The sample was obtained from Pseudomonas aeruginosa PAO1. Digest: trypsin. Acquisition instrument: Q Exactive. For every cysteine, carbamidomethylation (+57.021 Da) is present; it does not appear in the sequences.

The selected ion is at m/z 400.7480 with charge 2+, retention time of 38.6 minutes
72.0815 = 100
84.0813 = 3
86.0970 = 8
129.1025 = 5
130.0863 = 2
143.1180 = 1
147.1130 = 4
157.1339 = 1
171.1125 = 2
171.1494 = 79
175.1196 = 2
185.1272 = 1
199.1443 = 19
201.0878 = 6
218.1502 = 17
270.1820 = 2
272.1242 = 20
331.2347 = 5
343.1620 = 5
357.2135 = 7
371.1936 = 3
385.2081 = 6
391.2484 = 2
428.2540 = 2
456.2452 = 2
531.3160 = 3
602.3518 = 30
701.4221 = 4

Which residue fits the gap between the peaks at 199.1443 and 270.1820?
With a residue mass of 71.0371, alanine (A) matches the gap of 71.0377.

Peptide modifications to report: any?
None to report.

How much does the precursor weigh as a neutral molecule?
799.481 Da, i.e. (m/z − 1.00728) × 2.

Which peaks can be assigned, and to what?
mz,ion
72.0815,immonium V
84.0813,immonium K-NH3
86.0970,immonium L/I
129.1025,y1-H2O+
130.0863,y1-NH3+
143.1180,internal-VA-CO
147.1130,y1+
157.1339,internal-AI-CO
171.1125,internal-VA
171.1494,a2+
185.1272,internal-AI
199.1443,b2+
201.0878,internal-AE
218.1502,y2+
270.1820,b3+
272.1242,internal-AEA
331.2347,y3+
371.1936,internal-VAEA
385.2081,internal-AEAI
531.3160,y5+
602.3518,y6+
701.4221,y7+

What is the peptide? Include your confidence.
VVAEAIAK
Assignment confidence: confident